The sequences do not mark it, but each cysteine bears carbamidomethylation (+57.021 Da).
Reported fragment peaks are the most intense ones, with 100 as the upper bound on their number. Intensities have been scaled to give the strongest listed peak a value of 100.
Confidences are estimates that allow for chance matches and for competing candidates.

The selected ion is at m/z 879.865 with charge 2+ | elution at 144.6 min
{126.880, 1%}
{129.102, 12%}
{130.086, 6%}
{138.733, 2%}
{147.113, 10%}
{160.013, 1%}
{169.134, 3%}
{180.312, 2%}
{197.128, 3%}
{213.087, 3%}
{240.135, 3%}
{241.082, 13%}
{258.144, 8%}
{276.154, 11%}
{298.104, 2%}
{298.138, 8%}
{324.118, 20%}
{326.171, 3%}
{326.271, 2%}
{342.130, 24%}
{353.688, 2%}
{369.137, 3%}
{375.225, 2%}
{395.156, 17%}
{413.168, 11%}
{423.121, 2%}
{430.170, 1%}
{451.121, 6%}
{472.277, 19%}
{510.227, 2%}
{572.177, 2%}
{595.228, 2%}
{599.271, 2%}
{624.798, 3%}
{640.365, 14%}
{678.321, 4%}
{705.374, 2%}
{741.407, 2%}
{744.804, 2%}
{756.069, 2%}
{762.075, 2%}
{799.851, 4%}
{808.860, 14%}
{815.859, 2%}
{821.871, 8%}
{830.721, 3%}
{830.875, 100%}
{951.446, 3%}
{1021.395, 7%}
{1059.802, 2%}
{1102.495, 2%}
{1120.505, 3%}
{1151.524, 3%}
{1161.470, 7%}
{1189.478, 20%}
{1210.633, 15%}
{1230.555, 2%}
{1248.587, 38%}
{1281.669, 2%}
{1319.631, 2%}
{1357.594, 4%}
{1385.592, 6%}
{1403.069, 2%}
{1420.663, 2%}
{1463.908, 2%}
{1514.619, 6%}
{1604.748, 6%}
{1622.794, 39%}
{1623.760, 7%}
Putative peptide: S[Phospho]ET[Phospho]APAETATPAPVEK (confidence 0.99)
Elemental formula: C68H113N17O33P2 | Share of listed intensity explained: 47% | Backbone bonds with an ion: 8 of 15 | Organism: Homo sapiens | Measured neutral mass: 1757.715 Da
Labelled peaks: 147.113 (y1), 276.154 (y2), 375.225 (y3), 472.277 (y4), 640.365 (y6), 741.407 (y7), 1210.633 (y12), 1281.669 (y13), 129.102 (y1-18), 130.086 (y1-17), 258.144 (y2-18), 451.121 (b4-98), 1021.395 (b10-98), 1189.478 (b12-98), 1385.592 (b14-98), 830.875 (precursor-98(2+)), 169.134 (PV-28 internal), 197.128 (PV internal), 240.135 (APA internal), 298.138 (PAE internal), 326.171 (PVE internal)

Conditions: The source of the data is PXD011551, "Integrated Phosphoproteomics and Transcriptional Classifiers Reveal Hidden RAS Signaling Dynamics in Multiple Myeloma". The sample was obtained from Homo sapiens. Conditions of this sample: health: multiple myeloma; strain: AMO-1; extract: phosphopeptide enrichment (Fe3+-IMAC). The proteins had been digested by trypsin. Instrument and fragmentation method: Q Exactive Plus, HCD.